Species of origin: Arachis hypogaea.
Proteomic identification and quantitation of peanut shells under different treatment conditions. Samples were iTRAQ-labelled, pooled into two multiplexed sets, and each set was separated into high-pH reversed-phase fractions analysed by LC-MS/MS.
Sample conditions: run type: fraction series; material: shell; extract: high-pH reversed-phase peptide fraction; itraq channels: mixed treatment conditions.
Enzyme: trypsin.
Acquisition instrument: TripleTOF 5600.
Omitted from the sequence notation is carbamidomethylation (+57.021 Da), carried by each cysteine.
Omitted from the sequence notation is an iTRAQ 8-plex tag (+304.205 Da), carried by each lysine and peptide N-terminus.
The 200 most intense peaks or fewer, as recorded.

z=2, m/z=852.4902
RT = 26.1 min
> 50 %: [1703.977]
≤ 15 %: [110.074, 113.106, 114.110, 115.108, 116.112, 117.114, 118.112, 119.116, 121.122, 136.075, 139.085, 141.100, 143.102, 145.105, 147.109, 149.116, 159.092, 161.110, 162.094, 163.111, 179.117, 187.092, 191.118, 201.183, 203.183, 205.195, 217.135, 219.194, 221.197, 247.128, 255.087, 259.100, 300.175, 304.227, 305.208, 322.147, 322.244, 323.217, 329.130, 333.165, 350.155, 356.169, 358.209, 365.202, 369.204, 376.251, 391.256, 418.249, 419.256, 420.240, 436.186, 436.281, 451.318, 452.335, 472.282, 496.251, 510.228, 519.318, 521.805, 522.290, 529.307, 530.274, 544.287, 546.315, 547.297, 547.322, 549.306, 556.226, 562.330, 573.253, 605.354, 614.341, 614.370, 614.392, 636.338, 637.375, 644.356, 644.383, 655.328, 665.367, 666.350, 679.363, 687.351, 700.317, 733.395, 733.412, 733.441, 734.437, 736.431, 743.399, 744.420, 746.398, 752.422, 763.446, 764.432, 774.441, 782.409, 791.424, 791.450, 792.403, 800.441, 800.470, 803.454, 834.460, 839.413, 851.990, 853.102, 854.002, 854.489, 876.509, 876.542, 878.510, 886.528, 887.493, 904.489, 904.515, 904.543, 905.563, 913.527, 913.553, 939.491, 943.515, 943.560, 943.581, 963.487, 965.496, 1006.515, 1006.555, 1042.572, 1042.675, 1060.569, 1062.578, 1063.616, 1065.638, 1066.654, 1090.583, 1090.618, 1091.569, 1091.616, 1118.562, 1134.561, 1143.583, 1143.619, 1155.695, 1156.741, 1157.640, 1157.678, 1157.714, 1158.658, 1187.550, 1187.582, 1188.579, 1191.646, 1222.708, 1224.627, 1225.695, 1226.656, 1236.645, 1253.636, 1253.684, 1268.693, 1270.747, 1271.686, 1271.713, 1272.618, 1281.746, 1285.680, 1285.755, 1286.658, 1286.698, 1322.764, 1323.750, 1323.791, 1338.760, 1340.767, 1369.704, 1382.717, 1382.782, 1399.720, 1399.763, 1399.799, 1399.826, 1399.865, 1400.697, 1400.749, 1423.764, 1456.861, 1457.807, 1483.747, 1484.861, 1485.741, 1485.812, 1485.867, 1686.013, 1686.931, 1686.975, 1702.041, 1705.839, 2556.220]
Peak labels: 451.318 -> y1+ +K | 614.392 -> y2+ +Y | 800.470 -> y3+ +W | 913.553 -> y4+ +I | 1157.678 -> y6+ +PF | 1285.755 -> y7+ +Q | 419.256 -> b1+ +N | 547.322 -> b2+ +Q | 644.383 -> b3+ +P | 791.424 -> b4+ +F | 904.515 -> b5+ +I | 1090.583 -> b6+ +W | 1253.684 -> b7+ +Y | 1268.693 -> y7-NH3+ | 529.307 -> b2-H2O+ | 886.528 -> b5-H2O+ | 887.493 -> b5-NH3+ | 1236.645 -> b7-NH3+ | 391.256 -> a1+ | 519.318 -> a2+ | 763.446 -> a4+ | 1703.977 -> precursor+ | 136.075 -> immonium Y | 159.092 -> immonium W | 113.106 -> reporter | 114.110 -> reporter | 115.108 -> reporter | 116.112 -> reporter | 117.114 -> reporter | 118.112 -> reporter | 119.116 -> reporter | 121.122 -> reporter
Assignment: NQPFIWYK
Est. probability: 99%
Calculated monoisotopic mass: 1702.9656 Da
Explained intensity: 47%
Backbone bonds with an ion: 7 of 7
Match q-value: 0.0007
Order taken from the database: none